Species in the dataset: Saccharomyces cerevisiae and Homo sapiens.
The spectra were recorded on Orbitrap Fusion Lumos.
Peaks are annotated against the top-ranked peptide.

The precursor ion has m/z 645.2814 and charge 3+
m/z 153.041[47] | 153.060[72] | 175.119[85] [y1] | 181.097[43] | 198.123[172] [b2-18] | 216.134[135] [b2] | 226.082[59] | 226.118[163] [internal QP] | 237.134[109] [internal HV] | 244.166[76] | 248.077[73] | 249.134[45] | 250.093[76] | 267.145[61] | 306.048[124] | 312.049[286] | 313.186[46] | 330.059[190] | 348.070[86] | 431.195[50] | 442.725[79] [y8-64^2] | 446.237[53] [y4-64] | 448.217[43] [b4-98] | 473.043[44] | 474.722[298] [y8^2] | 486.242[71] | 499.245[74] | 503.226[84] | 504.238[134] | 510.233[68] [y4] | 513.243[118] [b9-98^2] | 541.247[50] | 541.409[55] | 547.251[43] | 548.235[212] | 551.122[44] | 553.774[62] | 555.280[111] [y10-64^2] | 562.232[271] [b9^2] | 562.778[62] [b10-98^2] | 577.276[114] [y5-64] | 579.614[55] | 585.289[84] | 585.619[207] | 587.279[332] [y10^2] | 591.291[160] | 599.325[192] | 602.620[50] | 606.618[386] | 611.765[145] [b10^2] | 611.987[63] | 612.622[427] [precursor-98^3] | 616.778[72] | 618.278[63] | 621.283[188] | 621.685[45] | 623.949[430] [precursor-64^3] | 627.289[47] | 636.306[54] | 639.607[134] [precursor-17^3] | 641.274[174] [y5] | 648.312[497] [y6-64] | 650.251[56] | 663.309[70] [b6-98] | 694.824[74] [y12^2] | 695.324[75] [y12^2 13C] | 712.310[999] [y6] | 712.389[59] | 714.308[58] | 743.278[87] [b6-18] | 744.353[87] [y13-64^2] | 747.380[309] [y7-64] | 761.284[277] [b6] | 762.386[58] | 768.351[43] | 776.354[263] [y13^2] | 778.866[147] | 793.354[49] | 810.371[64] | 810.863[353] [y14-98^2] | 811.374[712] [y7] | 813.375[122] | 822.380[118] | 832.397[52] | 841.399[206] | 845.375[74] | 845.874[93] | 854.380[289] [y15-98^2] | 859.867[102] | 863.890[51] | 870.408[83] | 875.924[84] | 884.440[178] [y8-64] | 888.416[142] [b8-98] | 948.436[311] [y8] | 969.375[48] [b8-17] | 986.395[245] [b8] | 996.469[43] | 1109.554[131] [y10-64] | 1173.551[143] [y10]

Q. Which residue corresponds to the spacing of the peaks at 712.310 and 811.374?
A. Difference 99.064, in line with valine (V) (residue mass 99.068).

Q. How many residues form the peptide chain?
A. It has 16 residues.

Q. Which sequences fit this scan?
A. KSS[+79.9663]YSQPQHVAMM[+15.9949]TSR (strong) or KS[+79.9663]SYSQPQHVAMM[+15.9949]TSR (very weak)
The site of the modification is ambiguous.

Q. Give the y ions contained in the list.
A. y1, y4, y5, y6, y7, y8, y10, y12 and y13.